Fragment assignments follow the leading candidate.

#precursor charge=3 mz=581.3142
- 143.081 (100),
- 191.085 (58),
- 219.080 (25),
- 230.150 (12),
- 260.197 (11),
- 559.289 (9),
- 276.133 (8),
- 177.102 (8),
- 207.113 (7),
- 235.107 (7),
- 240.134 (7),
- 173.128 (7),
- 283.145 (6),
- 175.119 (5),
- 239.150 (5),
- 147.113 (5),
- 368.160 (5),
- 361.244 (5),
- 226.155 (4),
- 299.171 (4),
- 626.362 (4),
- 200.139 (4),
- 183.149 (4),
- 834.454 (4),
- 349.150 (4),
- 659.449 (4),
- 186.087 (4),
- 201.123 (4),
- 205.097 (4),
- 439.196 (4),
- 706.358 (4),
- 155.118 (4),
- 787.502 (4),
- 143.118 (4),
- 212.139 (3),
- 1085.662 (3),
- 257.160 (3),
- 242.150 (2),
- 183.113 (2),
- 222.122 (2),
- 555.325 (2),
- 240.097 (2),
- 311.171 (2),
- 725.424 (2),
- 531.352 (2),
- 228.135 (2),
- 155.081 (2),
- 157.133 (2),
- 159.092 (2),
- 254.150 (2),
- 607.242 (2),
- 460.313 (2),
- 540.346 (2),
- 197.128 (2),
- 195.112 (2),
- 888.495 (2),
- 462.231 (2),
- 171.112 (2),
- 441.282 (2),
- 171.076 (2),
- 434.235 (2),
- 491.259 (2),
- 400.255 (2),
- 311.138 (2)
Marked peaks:
a2: 191.09
b2: 219.08
y2: 260.20
AGF internal: 276.13
GFY internal: 368.16
y3: 361.24
ANL internal: 299.17
YAN internal: 349.15
y6: 659.45
AGFY internal: 439.20
y7: 787.50
y10: 1085.66
y5: 531.35
y4: 460.31
YANL internal: 462.23
LQKA internal: 441.28
KAVT internal: 400.26
Proposed sequence: SMAGFYANLQKAVTKL
Certainty: 0.99
Modifications: none; Error: -1.4 ppm; Bond coverage: 8 of 15; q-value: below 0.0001; Species: Equus caballus; Precursor neutral mass: 1740.921 Da

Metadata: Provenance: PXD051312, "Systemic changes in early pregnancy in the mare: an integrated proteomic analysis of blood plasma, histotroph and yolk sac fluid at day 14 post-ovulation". The material is from Equus caballus. The digestion used trypsin. These are HCD spectra.